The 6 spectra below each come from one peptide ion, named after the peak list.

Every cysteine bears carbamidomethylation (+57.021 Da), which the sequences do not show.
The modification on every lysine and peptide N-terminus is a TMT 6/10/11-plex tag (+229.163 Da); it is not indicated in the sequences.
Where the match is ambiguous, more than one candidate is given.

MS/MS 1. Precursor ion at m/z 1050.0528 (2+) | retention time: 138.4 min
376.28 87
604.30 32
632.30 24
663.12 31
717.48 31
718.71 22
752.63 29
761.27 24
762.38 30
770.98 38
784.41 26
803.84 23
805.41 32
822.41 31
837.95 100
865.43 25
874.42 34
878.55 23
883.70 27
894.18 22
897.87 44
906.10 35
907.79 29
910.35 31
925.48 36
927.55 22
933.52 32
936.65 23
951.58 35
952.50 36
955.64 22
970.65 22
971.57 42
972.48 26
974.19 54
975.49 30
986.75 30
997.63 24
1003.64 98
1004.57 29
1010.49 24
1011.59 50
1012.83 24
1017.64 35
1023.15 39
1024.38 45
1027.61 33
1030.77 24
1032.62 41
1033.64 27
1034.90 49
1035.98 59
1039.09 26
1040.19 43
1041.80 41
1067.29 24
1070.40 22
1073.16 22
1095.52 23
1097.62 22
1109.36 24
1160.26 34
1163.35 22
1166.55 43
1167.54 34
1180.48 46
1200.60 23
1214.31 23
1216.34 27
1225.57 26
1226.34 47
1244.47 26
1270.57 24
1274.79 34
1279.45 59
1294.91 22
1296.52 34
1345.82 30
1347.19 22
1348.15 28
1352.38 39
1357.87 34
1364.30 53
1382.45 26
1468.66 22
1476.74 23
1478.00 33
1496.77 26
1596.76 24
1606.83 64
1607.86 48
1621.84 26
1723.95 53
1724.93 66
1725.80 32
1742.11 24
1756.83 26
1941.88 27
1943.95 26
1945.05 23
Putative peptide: LCEELEYSELLDK, probability 99%
Formula: C87[13C]8H153N17[15N]2O31S
Theoretical neutral mass: 2098.0910 Da
Matched intensity: 20%
Organism: Homo sapiens
Annotation:
376.28 → y1
717.48 → y4
933.52 → y6
1225.57 → y8
1596.76 → y11
1756.83 → y12
632.30 → b3
761.27 → b4
874.42 → b5
1003.64 → b6
1166.55 → b7
1382.45 → b9
1723.95 → b12
604.30 → y3 or a3
1004.57 → b6 iso1
1167.54 → b7 iso1
1724.93 → b12 iso1

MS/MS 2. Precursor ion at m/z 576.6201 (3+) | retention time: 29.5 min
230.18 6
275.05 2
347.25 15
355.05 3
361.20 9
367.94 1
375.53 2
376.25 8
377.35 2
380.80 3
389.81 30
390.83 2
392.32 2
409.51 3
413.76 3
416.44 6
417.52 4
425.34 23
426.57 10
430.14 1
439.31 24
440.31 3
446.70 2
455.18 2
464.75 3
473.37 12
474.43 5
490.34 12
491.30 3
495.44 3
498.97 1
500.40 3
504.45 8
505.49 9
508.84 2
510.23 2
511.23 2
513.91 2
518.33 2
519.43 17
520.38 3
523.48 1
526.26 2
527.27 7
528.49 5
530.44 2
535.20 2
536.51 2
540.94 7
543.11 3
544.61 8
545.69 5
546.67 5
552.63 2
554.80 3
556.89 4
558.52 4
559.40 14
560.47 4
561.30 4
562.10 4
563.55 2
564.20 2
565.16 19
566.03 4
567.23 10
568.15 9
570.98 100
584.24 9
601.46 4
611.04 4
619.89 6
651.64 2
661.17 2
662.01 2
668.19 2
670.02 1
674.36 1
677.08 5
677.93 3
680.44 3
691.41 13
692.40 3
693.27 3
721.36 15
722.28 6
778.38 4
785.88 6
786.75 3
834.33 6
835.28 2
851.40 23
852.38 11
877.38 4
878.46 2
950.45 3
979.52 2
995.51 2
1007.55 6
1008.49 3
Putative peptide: CHGHGVCNSNK, probability 99%
Formula: C64[13C]8H116N22[15N]2O21S2
Theoretical neutral mass: 1726.8397 Da
Matched intensity: 56%
Organism: Homo sapiens
Annotation:
376.25 → y1
490.34 → y2
691.41 → y4
851.40 → y5
950.45 → y6
1007.55 → y7
504.45 → y7++
527.27 → b2
584.24 → b3
721.36 → b4
361.20 → b4++
778.38 → b5
389.81 → b5++
877.38 → b6
439.31 → b6++
519.43 → b7++
473.37 → y2-NH3
559.40 → y3-H2O
567.23 → b8-H2O++ or b3-NH3
570.98 → prec-H2O+++
377.35 → y1 iso1
474.43 → y2-NH3 iso1
491.30 → y2 iso1
560.47 → y3-H2O iso1
692.40 → y4 iso1
722.28 → b4 iso1
852.38 → y5 iso1
878.46 → b6 iso1
1008.49 → y7 iso1

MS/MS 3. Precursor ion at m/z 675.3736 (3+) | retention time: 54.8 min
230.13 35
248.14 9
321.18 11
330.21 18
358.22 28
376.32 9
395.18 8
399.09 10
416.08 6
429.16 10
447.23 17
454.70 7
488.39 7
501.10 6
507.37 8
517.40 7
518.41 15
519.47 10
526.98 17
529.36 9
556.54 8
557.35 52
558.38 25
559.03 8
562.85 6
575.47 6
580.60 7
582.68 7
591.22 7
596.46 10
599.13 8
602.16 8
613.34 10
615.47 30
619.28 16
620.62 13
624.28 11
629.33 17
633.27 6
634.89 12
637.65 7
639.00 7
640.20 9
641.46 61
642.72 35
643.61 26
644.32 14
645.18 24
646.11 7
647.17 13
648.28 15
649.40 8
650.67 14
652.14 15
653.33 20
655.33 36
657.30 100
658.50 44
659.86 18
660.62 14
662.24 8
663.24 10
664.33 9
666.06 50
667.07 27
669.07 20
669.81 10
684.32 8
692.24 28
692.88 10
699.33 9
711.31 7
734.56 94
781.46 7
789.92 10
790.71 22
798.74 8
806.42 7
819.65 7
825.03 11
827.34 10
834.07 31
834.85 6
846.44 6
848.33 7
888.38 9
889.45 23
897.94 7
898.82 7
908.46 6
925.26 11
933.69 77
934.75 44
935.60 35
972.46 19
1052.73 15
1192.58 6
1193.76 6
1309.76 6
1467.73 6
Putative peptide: QAQPSCAPASRPPAK, probability 98%
Formula: C81[13C]8H148N24[15N]2O25S
Theoretical neutral mass: 2023.1039 Da
Matched intensity: 29%
Organism: Homo sapiens
Annotation:
376.32 → y1
447.23 → y2
641.46 → y4
321.18 → y4++
1052.73 → y8
642.72 → y10++
1467.73 → y12
734.56 → y12++
798.74 → y13++
834.07 → y14++
556.54 → y14+++
358.22 → b1
429.16 → b2
557.35 → b3
972.46 → b7
692.24 → b11++
330.21 → a1
529.36 → a3
825.03 → b14++ or y14-H2O++
558.38 → b3 iso1

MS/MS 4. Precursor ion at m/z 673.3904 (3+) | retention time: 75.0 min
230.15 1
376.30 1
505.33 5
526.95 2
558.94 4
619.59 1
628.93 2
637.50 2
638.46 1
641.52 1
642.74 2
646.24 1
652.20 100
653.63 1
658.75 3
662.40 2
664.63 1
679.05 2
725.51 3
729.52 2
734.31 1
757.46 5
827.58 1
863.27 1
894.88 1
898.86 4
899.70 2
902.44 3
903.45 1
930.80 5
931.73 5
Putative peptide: AM[+15.9949]LTPKPAGGDEK, probability 90%
Formula: C80[13C]12H155N18[15N]3O26S
Theoretical neutral mass: 2017.1486 Da
Matched intensity: 11%
Organism: Homo sapiens
Annotation:
505.33 → y2
902.44 → y7
558.94 → b6++
757.46 → b11++
903.45 → y7 iso1

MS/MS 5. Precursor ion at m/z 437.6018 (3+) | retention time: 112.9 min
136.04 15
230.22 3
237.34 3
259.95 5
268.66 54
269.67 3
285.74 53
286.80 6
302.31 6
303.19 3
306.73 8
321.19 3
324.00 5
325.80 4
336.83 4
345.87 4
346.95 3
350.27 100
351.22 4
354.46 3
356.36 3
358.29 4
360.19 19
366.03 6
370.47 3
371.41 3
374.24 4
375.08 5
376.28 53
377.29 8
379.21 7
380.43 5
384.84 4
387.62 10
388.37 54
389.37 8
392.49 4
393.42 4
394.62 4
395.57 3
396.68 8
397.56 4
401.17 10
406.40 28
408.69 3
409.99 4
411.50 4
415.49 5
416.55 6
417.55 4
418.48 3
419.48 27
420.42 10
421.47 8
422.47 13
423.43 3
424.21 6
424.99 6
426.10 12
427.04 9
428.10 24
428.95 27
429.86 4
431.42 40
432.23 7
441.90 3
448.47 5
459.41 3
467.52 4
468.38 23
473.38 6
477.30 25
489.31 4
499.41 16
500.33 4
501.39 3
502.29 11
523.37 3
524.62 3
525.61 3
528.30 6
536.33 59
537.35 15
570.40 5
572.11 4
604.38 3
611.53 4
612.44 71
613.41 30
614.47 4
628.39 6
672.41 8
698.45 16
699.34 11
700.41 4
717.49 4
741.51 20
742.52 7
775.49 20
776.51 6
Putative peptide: VGILYCK, probability 90%
Formula: C55[13C]8H105N11[15N]2O14S
Theoretical neutral mass: 1309.7834 Da
Matched intensity: 46%
Organism: Homo sapiens
Annotation:
376.28 → y1
536.33 → y2
268.66 → y2++
699.34 → y3
350.27 → y3++
499.41 → b3
612.44 → b4
306.73 → b4++
775.49 → b5
388.37 → b5++
468.38 → b6++
136.04 → imm. Y
377.29 → y1 iso1
500.33 → b3 iso1
537.35 → y2 iso1
613.41 → b4 iso1
700.41 → y3 iso1
776.51 → b5 iso1

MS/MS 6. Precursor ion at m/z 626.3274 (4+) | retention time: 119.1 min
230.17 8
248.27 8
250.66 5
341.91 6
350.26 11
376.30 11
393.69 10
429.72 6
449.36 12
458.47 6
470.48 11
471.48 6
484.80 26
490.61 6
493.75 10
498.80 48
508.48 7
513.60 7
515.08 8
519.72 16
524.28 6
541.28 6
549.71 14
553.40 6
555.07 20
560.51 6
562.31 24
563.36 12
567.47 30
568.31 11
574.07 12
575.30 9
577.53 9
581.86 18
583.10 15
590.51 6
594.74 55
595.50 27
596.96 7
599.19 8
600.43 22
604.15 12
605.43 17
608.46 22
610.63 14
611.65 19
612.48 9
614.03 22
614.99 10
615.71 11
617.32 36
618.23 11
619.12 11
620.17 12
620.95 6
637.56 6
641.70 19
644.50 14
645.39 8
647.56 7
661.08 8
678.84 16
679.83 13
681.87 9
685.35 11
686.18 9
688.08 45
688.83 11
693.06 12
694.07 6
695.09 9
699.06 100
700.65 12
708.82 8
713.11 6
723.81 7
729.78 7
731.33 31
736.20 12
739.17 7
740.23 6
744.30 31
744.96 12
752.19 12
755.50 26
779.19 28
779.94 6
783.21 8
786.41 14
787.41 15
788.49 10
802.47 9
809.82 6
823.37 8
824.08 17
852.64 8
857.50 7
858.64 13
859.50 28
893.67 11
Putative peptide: RNPIFEFPGSLSAASHLNCR, probability 99%
Formula: C107[13C]4H173N32[15N]O31S
Theoretical neutral mass: 2501.2801 Da
Matched intensity: 21%
Organism: Homo sapiens
Annotation:
449.36 → y3
562.31 → y4
699.06 → y5
786.41 → y6
608.46 → y11++
567.47 → b7++
644.50 → b9++
688.08 → b10++
744.30 → b11++
563.36 → y4 iso1

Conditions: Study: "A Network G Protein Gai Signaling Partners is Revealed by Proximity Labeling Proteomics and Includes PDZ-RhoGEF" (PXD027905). Sample species: Homo sapiens. The peptides come from proteins digested with trypsin. Instrument: Orbitrap Fusion, CID. Expect fragment mass errors of up to 0.5 m/z.